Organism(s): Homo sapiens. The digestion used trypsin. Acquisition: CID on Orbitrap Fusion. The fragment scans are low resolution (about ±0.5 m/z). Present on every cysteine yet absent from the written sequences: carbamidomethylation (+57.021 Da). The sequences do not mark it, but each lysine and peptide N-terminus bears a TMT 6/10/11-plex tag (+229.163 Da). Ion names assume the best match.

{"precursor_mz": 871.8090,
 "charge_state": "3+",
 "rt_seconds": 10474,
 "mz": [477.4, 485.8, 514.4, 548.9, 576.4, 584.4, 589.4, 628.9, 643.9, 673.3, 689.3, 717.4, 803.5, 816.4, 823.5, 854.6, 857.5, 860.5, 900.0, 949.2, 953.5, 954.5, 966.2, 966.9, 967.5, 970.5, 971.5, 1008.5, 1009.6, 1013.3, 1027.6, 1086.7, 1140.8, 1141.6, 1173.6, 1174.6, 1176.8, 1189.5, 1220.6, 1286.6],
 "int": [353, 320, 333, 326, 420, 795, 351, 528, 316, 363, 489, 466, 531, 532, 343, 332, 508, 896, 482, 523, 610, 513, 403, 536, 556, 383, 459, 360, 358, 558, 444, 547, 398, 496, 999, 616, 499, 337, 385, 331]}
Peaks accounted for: [(589.4, "y5"), (717.4, "y6 +Q"), (816.4, "y7 +V"), (953.5, "y8 +H"), (1173.6, "y10 +GY"), (1286.6, "y11 +L"), (643.9, "y11²⁺"), (673.3, "b4"), (857.5, "b6 +P[Oxidation]A"), (970.5, "b7 +L"), (1027.6, "b8 +G"), (628.9, "b11²⁺ +SAA"), (949.2, "b17²⁺"), (1013.3, "b18²⁺ +Q"), (1086.7, "b19²⁺ +F"), (1220.6, "b22²⁺ +GPL"), (1174.6, "y10 M+1")]
Top candidate: VSWAP[Oxidation]ALGSAAALGYHVQFGPLR
Certainty: 65%
Also possible: VSW[Oxidation]APALGSAAALGYHVQFGPLR [5%]; other [30%]
Observed mass: 2612.405 Da